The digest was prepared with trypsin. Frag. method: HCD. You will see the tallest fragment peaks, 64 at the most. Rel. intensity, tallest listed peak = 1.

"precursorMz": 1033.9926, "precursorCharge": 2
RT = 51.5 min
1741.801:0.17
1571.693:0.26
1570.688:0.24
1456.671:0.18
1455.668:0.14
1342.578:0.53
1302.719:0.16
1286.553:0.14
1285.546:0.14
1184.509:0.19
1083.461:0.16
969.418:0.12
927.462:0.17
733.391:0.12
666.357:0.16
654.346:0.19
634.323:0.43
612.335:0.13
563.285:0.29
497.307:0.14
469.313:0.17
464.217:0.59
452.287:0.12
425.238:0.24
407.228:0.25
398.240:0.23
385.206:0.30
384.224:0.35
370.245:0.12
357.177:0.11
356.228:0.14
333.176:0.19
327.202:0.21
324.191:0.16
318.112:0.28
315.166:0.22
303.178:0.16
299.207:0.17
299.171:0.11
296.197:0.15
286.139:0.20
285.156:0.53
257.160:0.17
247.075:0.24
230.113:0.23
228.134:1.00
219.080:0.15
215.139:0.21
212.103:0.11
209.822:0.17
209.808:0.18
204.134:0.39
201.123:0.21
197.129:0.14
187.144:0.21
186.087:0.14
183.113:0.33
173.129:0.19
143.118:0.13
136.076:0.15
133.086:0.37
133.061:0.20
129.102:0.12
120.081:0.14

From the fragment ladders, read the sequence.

Precursor (2+) at m/z 1033.9926: neutral mass 2065.971 Da.

y series, C-terminal end first, starting from the mass of water plus a proton (19.018):
y2 204.134: +185.116 = a gap (could be G + K, in either order)
y3 333.176: +129.042 = E
y4 464.217: +131.041 = M
y5 563.285: +99.068 = V
y6 634.323: +71.038 = A
y7 733.391: +99.068 = V
y9 969.418: +236.027 = a gap (could be C(+45.99) + S, in either order)
y10 1083.461: +114.043 = N
y11 1184.509: +101.048 = T
y12 1285.546: +101.037 = T
y13 1342.578: +57.032 = G
y14 1455.668: +113.090 = L/I
y15 1570.688: +115.020 = D
MH+ - last y ion: 496.29 = a gap that this step does not resolve

Take a proton (1.007) as the start and read the b series from the N-terminus:
b? 228.134: +227.127 = a gap (could be A + R, or L/I + N, or Q + V, in either order)
b? 327.202: +99.068 = V
b? 384.224: +57.022 = G
b? 497.307: +113.083 = L/I
b? 612.335: +115.028 = D

These singly charged ions give only part of the sequence: [gap 227.127]VGLDLGTTN[gap 236.027]VAVME[gap 185.116]. I and L are not distinguished.

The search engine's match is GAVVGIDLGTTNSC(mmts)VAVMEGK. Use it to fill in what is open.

227.127: GAV, 227.127 by calculation
236.027: SC(mmts), 236.029 by calculation
185.116: GK, 185.116 by calculation
The whole peptide comes to 2065.985 Da, against 2065.971 measured.

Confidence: 0.90
Ions assigned: 228.13 is b3, 464.22 is y4, 1342.58 is y13, 634.32 is y6, 204.13 is y2, 384.22 is b5, 385.21 is int(VGID), 563.29 is y5, 318.11 is int(MEG), 1571.69 is y15 13C, 1570.69 is y15, 315.17 is y3-H2O, 327.20 is b4, 286.14 is int(GID), 333.18 is y3, 1184.51 is y11, 1456.67 is y14 13C, 469.31 is a6, 299.21 is a4, 1083.46 is y10, 356.23 is a5, 1286.55 is y12 13C, 1285.55 is y12, 1455.67 is y14, 497.31 is b6, 612.34 is b7, 969.42 is y9, 129.10 is y1-H2O, 733.39 is y7